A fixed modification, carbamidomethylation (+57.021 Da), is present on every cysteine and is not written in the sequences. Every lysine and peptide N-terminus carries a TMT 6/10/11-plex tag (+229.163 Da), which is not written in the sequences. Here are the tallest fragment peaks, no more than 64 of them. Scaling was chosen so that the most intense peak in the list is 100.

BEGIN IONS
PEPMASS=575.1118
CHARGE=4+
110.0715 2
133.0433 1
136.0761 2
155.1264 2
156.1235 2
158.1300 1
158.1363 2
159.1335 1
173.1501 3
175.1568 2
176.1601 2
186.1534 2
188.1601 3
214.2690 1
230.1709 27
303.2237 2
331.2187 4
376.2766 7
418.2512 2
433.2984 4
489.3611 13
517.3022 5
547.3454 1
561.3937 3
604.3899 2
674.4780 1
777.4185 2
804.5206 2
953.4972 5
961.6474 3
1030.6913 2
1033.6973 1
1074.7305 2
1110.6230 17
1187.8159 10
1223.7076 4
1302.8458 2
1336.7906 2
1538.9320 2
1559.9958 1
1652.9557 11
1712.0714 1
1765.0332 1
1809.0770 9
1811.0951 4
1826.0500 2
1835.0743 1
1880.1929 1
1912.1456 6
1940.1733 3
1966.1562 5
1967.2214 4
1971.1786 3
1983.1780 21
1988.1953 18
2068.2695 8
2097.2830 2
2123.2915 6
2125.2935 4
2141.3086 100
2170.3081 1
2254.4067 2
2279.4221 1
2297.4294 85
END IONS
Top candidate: TSYGKDLIKDLK
How sure: almost certain, 99%
Elemental formula: C94[13C]16H185N19[15N]4O28 | Calculated monoisotopic mass: 2296.4178 Da | Error: +0.1 ppm | Bond coverage: 9 of 11 | Taxon: Homo sapiens | Precursor neutral mass: 2296.418 Da
Assigned peaks:
  376.2766 y1
  489.3611 y2
  604.3899 y3
  961.6474 y4
  1074.7305 y5
  1187.8159 y6
  1302.8458 y7
  1880.1929 y10
  1967.2214 y11
  331.2187 b1
  418.2512 b2
  1110.6230 b6
  1223.7076 b7
  1336.7906 b8
  1809.0770 b10
  303.2237 a1
  2297.4294 precursor
  136.0761 imm Y
  230.1709 tag ion

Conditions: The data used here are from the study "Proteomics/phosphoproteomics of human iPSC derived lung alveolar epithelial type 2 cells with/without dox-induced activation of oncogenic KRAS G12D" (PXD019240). The sample under study is from Homo sapiens. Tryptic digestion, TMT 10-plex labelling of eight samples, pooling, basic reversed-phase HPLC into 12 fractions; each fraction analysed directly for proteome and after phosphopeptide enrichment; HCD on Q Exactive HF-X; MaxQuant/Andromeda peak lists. Proteins were cut into peptides with trypsin. The instrument used was Q Exactive HF-X. The peak lists were processed by MaxQuant, which moves fragments of known charge to their 1+ m/z.